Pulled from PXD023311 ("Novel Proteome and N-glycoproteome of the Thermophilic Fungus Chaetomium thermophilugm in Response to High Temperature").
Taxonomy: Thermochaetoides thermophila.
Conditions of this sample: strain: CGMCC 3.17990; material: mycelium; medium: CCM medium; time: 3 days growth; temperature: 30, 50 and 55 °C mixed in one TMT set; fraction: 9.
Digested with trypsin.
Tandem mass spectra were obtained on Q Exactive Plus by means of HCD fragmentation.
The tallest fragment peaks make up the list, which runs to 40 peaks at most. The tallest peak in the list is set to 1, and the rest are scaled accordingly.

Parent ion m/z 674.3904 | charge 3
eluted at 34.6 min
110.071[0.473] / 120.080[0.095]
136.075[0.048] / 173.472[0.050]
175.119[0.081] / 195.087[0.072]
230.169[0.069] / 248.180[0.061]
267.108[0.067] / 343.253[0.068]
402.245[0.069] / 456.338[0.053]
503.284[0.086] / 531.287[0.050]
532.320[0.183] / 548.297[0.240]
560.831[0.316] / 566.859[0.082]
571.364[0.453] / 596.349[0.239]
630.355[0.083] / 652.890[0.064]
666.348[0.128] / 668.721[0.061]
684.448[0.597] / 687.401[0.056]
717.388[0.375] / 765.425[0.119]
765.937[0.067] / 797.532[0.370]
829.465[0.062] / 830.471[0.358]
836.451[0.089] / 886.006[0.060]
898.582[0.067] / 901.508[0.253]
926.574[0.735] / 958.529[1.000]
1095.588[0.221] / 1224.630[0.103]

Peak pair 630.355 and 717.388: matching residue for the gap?
The spacing of 87.033 matches serine (S), whose residue mass is 87.032.

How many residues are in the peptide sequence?
16 residues in total.

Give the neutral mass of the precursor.
Neutral mass: 2020.149 Da; formula: (m/z − 1.00728) × 3.

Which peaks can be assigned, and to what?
[(175.12, "y1"), (402.25, "y3"), (531.29, "y4"), (630.36, "y5"), (717.39, "y6"), (830.47, "y7"), (901.51, "y8"), (958.53, "y9"), (1095.59, "y10"), (548.30, "y10^2"), (1224.63, "y11"), (343.25, "b1"), (456.34, "b2"), (571.36, "b3"), (684.45, "b4"), (797.53, "b5"), (926.57, "b6"), (532.32, "b7^2"), (560.83, "b8^2"), (596.35, "b9^2"), (652.89, "b10^2"), (687.40, "b11-H2O^2"), (898.58, "a6"), (668.72, "p-NH3^3"), (195.09, "internal HG"), (267.11, "internal EH"), (110.07, "immonium H"), (230.17, "whole tag")]

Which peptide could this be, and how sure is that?
(tmt)-LIDLIEHGALSVENLR
Match probability: 99%